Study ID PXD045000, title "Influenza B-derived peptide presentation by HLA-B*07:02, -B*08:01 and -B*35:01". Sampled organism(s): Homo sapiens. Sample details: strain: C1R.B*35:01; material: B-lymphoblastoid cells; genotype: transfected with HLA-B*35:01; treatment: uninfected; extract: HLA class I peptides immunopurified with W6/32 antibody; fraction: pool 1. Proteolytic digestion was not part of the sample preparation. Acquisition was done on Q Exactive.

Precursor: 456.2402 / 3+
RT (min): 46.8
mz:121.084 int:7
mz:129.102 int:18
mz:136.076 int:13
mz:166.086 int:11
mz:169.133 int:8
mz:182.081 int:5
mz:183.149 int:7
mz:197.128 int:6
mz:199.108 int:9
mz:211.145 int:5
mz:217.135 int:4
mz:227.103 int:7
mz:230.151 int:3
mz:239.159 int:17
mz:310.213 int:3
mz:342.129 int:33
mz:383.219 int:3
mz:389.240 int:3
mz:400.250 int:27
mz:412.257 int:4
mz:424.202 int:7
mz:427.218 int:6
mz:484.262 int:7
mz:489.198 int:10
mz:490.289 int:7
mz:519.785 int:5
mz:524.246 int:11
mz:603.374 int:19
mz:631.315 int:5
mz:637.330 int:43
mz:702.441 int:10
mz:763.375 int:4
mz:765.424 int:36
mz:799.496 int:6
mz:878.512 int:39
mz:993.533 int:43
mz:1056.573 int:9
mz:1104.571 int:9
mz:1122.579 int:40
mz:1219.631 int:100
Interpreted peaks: 182.081 -> y1 | 524.246 -> y4 | 637.330 -> y5 | 765.424 -> y6 | 383.219 -> y6 2+ | 878.512 -> y7 | 993.533 -> y8 | 1122.579 -> y9 | 1219.631 -> y10 | 489.198 -> b4 | 1104.571 -> y9-H2O | 217.135 -> a2 | 199.108 -> int. PE-CO | 227.103 -> int. PE | 342.129 -> int. PED | 136.076 -> immonium Y
Peptide: FPEDIKIRDAY
Est. probability: 0.99
Chemical formula: C63H95N15O19; Explained intensity: 67%; Bonds covered: 8 of 10; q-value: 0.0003; Organism: Homo sapiens; Neutral mass: 1365.699 Da; Stretches of unproven order: R8-A10